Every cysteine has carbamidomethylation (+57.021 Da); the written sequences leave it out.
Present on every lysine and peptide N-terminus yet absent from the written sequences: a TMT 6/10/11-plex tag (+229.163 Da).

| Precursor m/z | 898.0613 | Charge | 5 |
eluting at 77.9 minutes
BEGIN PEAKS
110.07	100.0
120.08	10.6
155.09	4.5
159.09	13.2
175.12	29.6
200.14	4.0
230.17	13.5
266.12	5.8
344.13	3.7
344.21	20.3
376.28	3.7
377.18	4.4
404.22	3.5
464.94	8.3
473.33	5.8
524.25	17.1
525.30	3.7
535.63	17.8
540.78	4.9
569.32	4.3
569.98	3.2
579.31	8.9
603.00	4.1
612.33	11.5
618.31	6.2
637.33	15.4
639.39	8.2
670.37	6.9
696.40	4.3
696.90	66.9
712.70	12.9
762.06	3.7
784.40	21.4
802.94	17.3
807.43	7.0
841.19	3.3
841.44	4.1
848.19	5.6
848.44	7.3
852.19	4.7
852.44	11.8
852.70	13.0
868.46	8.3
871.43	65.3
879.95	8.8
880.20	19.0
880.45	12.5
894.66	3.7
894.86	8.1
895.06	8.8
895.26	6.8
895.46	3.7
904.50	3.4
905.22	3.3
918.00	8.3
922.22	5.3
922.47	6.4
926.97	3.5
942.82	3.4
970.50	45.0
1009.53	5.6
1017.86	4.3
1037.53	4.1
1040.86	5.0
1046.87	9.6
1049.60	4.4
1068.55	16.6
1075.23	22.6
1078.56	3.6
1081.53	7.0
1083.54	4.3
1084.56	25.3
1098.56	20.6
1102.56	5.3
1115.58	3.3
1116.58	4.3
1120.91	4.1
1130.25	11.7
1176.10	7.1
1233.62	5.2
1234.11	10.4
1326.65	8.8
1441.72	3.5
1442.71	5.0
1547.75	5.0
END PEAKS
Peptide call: NPQTHLKDPDMVWDFWSLRPESLHQVSFLFSDR
Confidence in the match: very high, 99%
PTMs: only the fixed ones; Elemental formula: C200[13C]8H307N51[15N]2O56S; Explained intensity: 77%; Bond coverage: 24 of 32; Measured neutral mass: 4485.270 Da; Order not shown by the fragments: P2-Q3, L6-K7, P9-D10, S17-E21, S31-D32
What each peak is:
* 110.07 = imm. H
* 120.08 = imm. F
* 159.09 = imm. W
* 175.12 = y1
* 230.17 = tag ion
* 266.12 = internal-HQ
* 344.13 = internal-PDM
* 344.21 = b1
* 377.18 = y3
* 404.22 = b5++
* 464.94 = b8+++
* 524.25 = y4
* 535.63 = b10+++
* 540.78 = y9-H2O++
* 569.32 = b3
* 579.31 = b11+++
* 612.33 = b12+++
* 618.31 = y10++
* 637.33 = y5
* 639.39 = b7++
* 670.37 = b4
* 696.90 = b8++
* 712.70 = b14+++
* 784.40 = y6
* 802.94 = b10++
* 807.43 = b5
* 868.46 = b11++
* 871.43 = y7
* 894.66 = precursor-NH3^5
* 894.86 = precursor-NH3^5 13C
* 895.06 = precursor-NH3^5 13C2
* 895.26 = precursor-NH3^5 13C3
* 918.00 = b12++
* 970.50 = y8
* 1009.53 = y17++
* 1017.86 = b21+++
* 1046.87 = b22+++
* 1068.55 = b14++
* 1081.53 = y9-NH3
* 1084.56 = b23+++
* 1098.56 = y9
* 1102.56 = y18++
* 1130.25 = b24+++
* 1176.10 = y19++
* 1233.62 = y20++
* 1234.11 = y20++ 13C
* 1326.65 = y21++
* 1547.75 = y25++

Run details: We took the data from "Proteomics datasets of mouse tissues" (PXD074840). organism=Mus musculus. Tissue lysis in RIPA, acetone precipitation, trypsin digestion, TMT11plex labelling, ZIC-HILIC glycopeptide enrichment; Vanquish Neo nanoLC, Orbitrap Exploris 240, DDA stepped HCD. Recorded for this sample: strain: C57BL/6N; sex: male and female mixed in TMT set. Proteins were cut into peptides with trypsin. Fragmentation by HCD; spectra measured on Orbitrap Exploris 240.